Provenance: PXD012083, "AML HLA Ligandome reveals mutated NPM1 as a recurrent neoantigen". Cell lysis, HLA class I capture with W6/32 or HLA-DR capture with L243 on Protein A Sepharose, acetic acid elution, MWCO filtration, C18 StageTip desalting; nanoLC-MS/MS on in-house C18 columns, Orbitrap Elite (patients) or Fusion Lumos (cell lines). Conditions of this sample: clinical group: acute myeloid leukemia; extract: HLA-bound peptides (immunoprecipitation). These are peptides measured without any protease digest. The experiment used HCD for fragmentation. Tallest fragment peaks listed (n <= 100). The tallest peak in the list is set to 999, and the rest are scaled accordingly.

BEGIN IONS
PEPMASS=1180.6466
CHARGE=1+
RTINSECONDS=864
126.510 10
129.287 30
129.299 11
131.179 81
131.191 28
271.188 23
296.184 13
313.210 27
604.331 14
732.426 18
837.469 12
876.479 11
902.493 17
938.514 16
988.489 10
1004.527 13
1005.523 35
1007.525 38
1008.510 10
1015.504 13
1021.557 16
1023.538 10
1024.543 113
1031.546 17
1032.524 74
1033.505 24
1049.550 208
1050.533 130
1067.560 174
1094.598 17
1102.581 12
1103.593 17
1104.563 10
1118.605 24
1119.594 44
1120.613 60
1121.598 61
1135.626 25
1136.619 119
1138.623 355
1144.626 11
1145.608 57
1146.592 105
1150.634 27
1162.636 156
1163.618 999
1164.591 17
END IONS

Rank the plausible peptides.
* RRYQKSTEL 0.99

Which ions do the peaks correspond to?
313.21,b2
604.33,b4
732.43,b5
902.49,b7-H2O
1007.53,y8-NH3
1021.56,a8
1024.54,y8
1031.55,b8-H2O
1032.52,b8-NH3
1049.55,b8
1162.64,precursor-H2O
1163.62,precursor-NH3

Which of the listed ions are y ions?
y8.

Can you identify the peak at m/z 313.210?
It is b2 at m/z 313.210: the first 2 residues (RR), charge 1+.